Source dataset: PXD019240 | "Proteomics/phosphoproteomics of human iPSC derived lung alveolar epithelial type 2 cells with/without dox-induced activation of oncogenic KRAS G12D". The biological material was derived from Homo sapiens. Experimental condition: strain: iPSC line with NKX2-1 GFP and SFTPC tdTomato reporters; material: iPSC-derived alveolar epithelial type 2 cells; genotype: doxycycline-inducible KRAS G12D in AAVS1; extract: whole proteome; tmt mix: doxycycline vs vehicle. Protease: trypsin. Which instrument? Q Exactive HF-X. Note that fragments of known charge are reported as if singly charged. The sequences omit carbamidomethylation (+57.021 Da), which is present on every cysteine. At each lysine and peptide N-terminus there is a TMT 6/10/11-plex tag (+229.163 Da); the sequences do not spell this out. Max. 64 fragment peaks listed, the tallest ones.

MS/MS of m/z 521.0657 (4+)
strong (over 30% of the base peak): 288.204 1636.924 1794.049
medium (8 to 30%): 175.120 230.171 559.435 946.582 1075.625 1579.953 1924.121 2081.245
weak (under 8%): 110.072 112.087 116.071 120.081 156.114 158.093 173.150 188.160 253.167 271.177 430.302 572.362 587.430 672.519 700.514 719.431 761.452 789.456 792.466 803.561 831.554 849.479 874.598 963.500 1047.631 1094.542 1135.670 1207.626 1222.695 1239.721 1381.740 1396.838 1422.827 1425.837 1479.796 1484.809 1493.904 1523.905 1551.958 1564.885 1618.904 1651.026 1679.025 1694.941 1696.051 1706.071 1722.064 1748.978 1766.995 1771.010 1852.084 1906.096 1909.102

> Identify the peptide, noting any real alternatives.
1. KIMDEFKVDIR	99%

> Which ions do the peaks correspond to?
175.120 is y1, 288.204 is y2, 1135.670 is y7, 1381.740 is y9, 587.430 is b1, 700.514 is b2, 831.554 is b3, 946.582 is b4, 1075.625 is b5, 1222.695 is b6, 1579.953 is b7, 1679.025 is b8, 1794.049 is b9, 158.093 is y1-NH3, 271.177 is y2-NH3, 559.435 is a1, 672.519 is a2, 803.561 is a3, 1047.631 is a5, 1551.958 is a7, 1651.026 is a8, 2081.245 is parent, 572.362 is internal KVD, 719.431 is internal FKVD, 112.087 is imm. R-NH3, 120.081 is imm. F, 230.171 is intact tag